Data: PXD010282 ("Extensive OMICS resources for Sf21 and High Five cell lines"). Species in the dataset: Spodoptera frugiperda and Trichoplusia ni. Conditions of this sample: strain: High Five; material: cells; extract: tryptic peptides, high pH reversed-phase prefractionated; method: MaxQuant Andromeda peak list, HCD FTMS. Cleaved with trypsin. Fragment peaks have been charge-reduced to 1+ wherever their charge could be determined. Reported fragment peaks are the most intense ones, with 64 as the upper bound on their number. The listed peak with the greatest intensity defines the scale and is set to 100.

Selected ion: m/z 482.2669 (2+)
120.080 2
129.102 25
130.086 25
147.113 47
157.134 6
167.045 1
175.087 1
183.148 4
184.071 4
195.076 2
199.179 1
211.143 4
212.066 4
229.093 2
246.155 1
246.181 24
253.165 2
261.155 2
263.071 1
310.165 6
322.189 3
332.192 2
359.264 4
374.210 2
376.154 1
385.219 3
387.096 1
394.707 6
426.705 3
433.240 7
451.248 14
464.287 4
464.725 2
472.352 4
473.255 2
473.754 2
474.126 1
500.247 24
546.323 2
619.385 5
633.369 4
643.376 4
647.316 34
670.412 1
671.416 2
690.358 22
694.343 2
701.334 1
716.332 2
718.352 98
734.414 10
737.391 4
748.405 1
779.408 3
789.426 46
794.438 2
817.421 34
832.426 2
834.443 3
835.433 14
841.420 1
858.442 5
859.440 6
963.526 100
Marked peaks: 120.080 (Imm-F), 129.102 (y1-H2O), 130.086 (y1-NH3), 147.113 (y1), 246.181 (y2), 253.165 (b2-NH3), 385.219 (b3), 464.287 (y4), 473.754 (parent-NH3++), 500.247 (b4), 647.316 (b5), 690.358 (a6), 694.343 (y6), 718.352 (b6), 789.426 (a7), 817.421 (b7), 832.426 (y7-H2O), 963.526 (parent)
What it could be:
#1 IRDDFAVK	98%
PTMs: none
Precursor mass error: +0.7 ppm
Share of listed intensity explained: 76%
Backbone bonds with an ion: 6 of 7
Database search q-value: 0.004
Observed mass: 962.519 Da
Order not fixed by the main ion series: I1-R2